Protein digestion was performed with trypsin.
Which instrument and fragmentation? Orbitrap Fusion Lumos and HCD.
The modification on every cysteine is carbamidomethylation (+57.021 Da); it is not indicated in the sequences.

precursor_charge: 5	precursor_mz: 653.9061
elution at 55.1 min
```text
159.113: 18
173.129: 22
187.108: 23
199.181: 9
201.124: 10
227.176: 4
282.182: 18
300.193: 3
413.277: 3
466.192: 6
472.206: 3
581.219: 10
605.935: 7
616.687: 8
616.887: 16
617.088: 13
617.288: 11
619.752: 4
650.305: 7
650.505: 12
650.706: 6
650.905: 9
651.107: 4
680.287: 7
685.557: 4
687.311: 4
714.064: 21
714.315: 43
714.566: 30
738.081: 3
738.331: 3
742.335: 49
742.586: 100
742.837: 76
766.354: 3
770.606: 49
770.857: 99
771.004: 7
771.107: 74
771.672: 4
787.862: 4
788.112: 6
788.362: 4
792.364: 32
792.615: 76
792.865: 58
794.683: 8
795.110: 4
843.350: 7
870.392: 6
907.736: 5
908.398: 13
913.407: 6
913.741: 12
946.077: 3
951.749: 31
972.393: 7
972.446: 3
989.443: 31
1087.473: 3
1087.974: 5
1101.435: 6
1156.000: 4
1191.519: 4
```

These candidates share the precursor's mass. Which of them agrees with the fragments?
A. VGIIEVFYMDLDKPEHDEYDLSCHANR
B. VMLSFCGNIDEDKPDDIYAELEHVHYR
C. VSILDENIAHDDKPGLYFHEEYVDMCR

Candidate C. Matches among the b and y ions: 2 for A, 1 for B and 22 for C.

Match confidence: 99%
Assigned peaks: a2 159.113; b2 187.108; b3-H2O 282.182; b3 300.193; b4 413.277; y3 466.192; int(LDEN) 472.206; y4 581.219; y14+++ 605.935; y25^5 616.687; y25^5 isotope 616.887; y25^5 2nd isotope 617.088; y25^5 3rd isotope 617.288; y9++ 619.752; precursor-H2O^5 650.305; precursor-NH3^5 650.505; precursor-NH3^5 isotope 650.706; precursor-NH3^5 2nd isotope 650.905; precursor-NH3^5 3rd isotope 651.107; y5 680.287; y18+++ 771.004; y19+++ 794.683; y6 843.350; y21+++ 870.392; y14++ 908.398; y22+++ 913.407; y22+++ isotope 913.741; y23+++ 951.749; y7 972.393; y15++ 972.446; y24+++ 989.443; y17++ 1087.473; y17++ isotope 1087.974; y8 1101.435; y18++ 1156.000; y19++ 1191.519